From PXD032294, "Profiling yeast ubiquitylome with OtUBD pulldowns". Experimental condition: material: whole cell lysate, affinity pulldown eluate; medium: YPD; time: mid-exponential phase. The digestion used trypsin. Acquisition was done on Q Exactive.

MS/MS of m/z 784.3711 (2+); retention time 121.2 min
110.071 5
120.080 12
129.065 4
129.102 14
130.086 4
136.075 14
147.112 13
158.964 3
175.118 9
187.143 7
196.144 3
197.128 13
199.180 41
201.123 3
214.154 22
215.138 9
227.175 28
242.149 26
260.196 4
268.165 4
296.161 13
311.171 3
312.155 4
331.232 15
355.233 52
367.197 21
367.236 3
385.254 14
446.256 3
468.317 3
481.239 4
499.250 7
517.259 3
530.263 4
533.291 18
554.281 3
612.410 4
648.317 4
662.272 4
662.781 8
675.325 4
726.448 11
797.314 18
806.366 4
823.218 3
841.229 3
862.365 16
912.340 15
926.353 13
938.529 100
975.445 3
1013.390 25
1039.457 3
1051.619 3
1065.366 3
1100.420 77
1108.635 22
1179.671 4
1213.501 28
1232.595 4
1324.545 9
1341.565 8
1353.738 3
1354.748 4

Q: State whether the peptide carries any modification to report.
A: Reportable modification: yes; methylthio (MMTS) blocking on C8.

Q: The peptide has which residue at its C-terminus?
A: Lysine, written K.

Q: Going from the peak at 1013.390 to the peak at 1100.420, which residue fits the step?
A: The two peaks differ by 87.030; this matches serine (S), residue mass 87.032.

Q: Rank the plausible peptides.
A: LLQISTDC[Methylthio]DSDALK (prob. 0.99)

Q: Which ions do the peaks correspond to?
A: 129.10: y1-H2O+; 130.09: y1-NH3+; 147.11: y1+; 199.18: a2+; 201.12: internal IS; 214.15: internal LQ-CO; 227.18: b2+; 242.15: internal LQ; 260.20: y2+; 331.23: y3+; 355.23: b3+; 446.26: y4+; 468.32: b4+; 533.29: y5+; 648.32: y6+; 797.31: y7+; 912.34: y8+; 1013.39: y9+; 1100.42: y10+; 1213.50: y11+; 1324.55: y12-NH3+; 1341.57: y12+

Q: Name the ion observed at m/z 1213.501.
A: The annotation at m/z 1213.501 is y11+, which stands for the last 11 residues (ISTDCDSDALK), charge 1+.

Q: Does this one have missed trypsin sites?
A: No site was missed.